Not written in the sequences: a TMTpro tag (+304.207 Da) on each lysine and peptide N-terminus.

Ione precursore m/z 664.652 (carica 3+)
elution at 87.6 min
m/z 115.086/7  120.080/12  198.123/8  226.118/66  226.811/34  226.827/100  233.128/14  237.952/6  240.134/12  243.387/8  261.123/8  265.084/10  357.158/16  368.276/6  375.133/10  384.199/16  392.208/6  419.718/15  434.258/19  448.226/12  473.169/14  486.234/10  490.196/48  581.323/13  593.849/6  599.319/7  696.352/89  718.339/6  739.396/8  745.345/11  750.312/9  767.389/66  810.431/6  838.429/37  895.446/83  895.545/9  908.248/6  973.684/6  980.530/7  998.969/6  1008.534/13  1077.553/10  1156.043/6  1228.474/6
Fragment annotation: 265.084 (y2 +MD) | 490.196 (y4 +PQ) | 750.312 (y6 +PY) | 434.258 (b1 +E) | 581.323 (b2 +F) | 696.352 (b3 +D) | 767.389 (b4 +A) | 838.429 (b5 +A) | 895.446 (b6 +G) | 1008.534 (b7 +I) | 375.133 (y3-H2O) | 473.169 (y4-NH3) | 1077.553 (b8-H2O) | 739.396 (a4) | 810.431 (a5) | 980.530 (a7) | 198.123 (int. PQ-CO) | 226.118 (int. PQ) | 233.128 (int. PY-CO) | 261.123 (int. PY) | 357.158 (int. PQM) | 486.234 (int. PYPQ) | 120.080 (imm. F)
Top hit: EFDAAGISFPYPQMD (0.99)
Chemical formula: C85[13C]7H131N17[15N]2O28S | Bonds covered: 10 of 14 | Termini: one end was not made by the enzyme

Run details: The sample was digested using trypsin. The spectra were recorded on Orbitrap Fusion Lumos.